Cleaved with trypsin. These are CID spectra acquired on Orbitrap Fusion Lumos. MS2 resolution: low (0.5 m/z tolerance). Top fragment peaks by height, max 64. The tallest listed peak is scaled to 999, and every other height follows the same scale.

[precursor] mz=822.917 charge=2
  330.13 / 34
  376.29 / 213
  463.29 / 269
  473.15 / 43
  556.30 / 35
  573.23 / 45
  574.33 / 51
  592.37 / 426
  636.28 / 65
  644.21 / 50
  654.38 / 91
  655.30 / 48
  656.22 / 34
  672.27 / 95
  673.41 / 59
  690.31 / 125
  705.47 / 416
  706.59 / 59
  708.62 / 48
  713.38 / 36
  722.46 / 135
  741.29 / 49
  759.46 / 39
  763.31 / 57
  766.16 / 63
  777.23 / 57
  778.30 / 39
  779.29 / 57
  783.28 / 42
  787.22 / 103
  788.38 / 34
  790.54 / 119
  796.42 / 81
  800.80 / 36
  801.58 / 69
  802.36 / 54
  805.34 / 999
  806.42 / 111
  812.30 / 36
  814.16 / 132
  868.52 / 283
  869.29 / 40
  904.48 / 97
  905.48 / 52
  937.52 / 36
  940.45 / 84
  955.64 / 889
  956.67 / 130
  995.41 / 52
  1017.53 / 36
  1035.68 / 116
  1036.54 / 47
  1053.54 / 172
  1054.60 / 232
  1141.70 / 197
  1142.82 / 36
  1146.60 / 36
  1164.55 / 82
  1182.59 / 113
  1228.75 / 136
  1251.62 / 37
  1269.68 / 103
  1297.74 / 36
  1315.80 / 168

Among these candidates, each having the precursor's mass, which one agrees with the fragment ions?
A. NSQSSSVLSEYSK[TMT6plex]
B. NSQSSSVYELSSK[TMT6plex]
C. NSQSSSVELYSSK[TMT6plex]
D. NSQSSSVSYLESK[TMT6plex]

Candidate D: NSQSSSVSYLESK[TMT6plex]. Matched b and y ions stand at 13 for A, 13 for B, 14 for C and 19 for D.

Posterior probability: 99%
Identified fragments: 376.29 [y1 +K[TMT6plex]], 463.29 [y2 +S], 592.37 [y3 +E], 705.47 [y4 +L], 868.52 [y5 +Y], 955.64 [y6 +S], 1054.60 [y7 +V], 1141.70 [y8 +S], 1228.75 [y9 +S], 1315.80 [y10 +S], 722.46 [y11^2+ +Q], 330.13 [b3 +NSQ], 690.31 [b7], 940.45 [b9 +SY], 1053.54 [b10 +L], 1182.59 [b11 +E], 1269.68 [b12 +S], 937.52 [y6-H2O], 1297.74 [y10-H2O], 573.23 [b6-H2O], 672.27 [b7-H2O], 759.46 [b8-H2O], 1164.55 [b11-H2O], 1251.62 [b12-H2O], 814.16 [p-H2O^2+], 706.59 [y4 isotope], 956.67 [y6 isotope], 1142.82 [y8 isotope]